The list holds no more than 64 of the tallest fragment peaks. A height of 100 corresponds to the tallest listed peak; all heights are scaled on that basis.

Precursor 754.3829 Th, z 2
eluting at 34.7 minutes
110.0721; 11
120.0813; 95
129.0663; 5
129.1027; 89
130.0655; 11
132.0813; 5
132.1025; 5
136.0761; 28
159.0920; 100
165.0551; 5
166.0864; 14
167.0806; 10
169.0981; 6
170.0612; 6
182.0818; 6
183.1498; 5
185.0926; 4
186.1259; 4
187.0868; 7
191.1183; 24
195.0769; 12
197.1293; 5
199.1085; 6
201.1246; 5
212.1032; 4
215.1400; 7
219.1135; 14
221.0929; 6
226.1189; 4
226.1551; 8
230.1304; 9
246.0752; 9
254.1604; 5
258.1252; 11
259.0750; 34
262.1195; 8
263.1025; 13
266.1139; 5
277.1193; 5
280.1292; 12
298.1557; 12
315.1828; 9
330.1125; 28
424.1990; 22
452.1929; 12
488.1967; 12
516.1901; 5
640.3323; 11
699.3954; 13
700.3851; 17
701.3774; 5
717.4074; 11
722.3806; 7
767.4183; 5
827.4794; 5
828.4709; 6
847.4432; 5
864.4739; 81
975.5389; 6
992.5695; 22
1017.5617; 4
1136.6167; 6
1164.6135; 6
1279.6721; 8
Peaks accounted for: 120.0813 = imm. F; 159.0920 = imm. W; 166.0864 = y1; 191.1183 = int. AF-CO; 195.0769 = b2-CH4SO; 219.1135 = int. AF; 226.1551 = int. KP; 230.1304 = int. AW-CO; 254.1604 = int. PR; 258.1252 = int. AW; 259.0750 = b2; 262.1195 = y2-H2O; 263.1025 = y2-NH3; 266.1139 = b3-CH4SO; 280.1292 = y2; 315.1828 = int. WK; 330.1125 = b3; 452.1929 = b4-CH4SO; 488.1967 = a4; 516.1901 = b4; 699.3954 = int. PRLAFN; 722.3806 = precursor-CH4SO++; 767.4183 = y6; 847.4432 = y7-NH3; 864.4739 = y7; 975.5389 = y8-NH3; 992.5695 = y8; 1017.5617 = b9-CH4SO
Likeliest peptide: (pyro)-QM(ox)AWKPRLAFNF (very high, 99%)
Mods: cyclisation to pyroglutamate on the N-terminus and oxidation on M2 | Chemical formula: C72H102N18O16S | Bond coverage: 7 of 11 | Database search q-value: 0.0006

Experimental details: In terms of species, the sample is from Nitrospira moscoviensis. Conditions of this sample: strain: M-1; genome: NZ_CP011801.1; material: cells; medium: NOB mineral salts medium with nitrite; setting: membrane bioreactor, steady state; extract: membrane protein fraction (DDM solubilised). The proteins underwent chymotrypsin digestion. The mass spectrometer used for acquisition was Q Exactive.